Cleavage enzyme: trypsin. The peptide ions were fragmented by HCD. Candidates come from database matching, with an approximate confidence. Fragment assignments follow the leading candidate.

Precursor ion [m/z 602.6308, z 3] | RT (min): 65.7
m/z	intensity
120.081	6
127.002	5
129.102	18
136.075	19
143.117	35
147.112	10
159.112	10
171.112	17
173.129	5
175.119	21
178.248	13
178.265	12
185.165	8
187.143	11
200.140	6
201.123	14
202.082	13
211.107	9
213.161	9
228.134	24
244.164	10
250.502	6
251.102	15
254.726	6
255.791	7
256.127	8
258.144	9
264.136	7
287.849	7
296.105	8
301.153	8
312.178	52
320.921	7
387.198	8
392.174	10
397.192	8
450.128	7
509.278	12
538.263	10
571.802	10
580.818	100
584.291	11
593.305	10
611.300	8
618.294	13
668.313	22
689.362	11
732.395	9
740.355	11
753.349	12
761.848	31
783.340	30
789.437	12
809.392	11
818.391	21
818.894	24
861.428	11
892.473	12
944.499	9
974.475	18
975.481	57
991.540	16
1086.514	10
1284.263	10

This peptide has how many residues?
Residue count: 17.

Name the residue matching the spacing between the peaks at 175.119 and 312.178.
With a residue mass of 137.059, histidine (H) matches the gap of 137.059.

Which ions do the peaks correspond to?
y1 = 175.119 | y2 = 312.178 | y5 = 611.300 | y6 = 668.313 | y7 = 783.340 | y7(2+) = 392.174 | y11(2+) = 618.294 | y14(2+) = 761.848 | y15(2+) = 818.391 | b2 = 171.112 | y15-18(2+) = 809.392 | a2 = 143.117 | y15(2+) 13C = 818.894

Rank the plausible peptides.
GLLSAEHTTLN(+0.98)GSPDHR - high, 99%

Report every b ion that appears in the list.
b2.

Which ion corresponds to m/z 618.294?
The peak at m/z 618.294 is assigned to y11(2+), which represents the last 11 residues (HTTLNGSPDHR), charge 2+.

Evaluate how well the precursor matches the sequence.
Theoretical m/z 602.6307; mass error +0.1 ppm.